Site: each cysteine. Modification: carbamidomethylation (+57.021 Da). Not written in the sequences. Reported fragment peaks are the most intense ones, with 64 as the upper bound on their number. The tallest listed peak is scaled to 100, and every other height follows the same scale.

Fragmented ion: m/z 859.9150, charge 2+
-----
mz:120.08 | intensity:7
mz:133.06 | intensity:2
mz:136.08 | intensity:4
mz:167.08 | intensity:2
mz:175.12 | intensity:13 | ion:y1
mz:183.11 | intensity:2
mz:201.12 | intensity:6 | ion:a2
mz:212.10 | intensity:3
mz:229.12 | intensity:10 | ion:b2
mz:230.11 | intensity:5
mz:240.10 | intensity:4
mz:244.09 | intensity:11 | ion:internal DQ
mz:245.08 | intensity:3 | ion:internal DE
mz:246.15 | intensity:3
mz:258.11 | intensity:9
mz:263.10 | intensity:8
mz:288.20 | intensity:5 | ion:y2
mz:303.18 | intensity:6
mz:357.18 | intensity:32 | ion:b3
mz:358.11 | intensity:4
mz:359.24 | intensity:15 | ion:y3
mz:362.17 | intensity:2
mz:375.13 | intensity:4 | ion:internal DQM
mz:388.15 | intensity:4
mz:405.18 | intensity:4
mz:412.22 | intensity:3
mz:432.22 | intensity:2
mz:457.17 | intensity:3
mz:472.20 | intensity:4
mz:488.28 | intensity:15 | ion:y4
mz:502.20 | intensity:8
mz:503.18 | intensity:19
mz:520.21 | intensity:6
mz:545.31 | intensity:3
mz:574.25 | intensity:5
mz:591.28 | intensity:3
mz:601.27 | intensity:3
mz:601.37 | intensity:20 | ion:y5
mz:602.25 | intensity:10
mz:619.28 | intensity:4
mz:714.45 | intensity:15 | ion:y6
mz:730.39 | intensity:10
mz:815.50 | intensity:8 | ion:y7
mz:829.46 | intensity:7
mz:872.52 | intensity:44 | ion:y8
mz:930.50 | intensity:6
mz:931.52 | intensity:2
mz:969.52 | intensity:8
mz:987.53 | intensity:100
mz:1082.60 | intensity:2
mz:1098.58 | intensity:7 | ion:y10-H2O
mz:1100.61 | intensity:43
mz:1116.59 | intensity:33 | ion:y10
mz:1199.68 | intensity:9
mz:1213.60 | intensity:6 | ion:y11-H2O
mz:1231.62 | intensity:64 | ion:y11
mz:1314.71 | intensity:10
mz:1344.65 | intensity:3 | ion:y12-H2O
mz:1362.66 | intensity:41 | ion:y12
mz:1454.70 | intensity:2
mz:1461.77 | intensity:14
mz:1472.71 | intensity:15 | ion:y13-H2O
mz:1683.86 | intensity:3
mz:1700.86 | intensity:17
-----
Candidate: LDQMDEDGTILEALR
Confidence: 0.99
Chemical formula: C71H119N19O28S; Calculated monoisotopic mass: 1717.8193 Da; Precursor mass error: -2.2 ppm; Cleavages seen: 12 of 14; Precursor neutral mass: 1717.815 Da

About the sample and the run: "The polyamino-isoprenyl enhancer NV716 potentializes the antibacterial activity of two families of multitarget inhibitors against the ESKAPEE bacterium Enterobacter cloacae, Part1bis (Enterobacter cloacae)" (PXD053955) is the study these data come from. Material from Enterobacter cloacae was analysed. Digestion of the proteins employed trypsin. Instrument: Q Exactive Plus. Note that fragments of known charge are reported as if singly charged.